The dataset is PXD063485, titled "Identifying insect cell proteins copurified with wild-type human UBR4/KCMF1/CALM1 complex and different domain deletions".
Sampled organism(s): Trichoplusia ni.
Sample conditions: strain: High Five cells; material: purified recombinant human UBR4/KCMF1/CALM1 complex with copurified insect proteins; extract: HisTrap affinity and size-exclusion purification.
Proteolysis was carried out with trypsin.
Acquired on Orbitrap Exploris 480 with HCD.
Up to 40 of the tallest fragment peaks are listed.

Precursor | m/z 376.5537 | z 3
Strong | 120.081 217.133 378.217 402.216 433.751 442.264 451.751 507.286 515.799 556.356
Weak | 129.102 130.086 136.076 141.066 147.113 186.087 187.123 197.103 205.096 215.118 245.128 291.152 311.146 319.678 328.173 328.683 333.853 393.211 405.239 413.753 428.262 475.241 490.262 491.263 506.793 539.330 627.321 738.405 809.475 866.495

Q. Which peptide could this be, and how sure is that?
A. PFGGGRPGRVK (very high)

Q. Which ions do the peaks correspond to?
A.
147.113 y1
556.356 y5
413.753 y8++
442.264 y9++
515.799 y10++
245.128 b2
129.102 y1-H2O
130.086 y1-NH3
539.330 y5-NH3
809.475 y8-NH3
405.239 y8-NH3++
866.495 y9-NH3
433.751 y9-NH3++
507.286 y10-NH3++
217.133 a2
205.096 internal-FG
328.173 internal-GGGR
120.081 Imm-F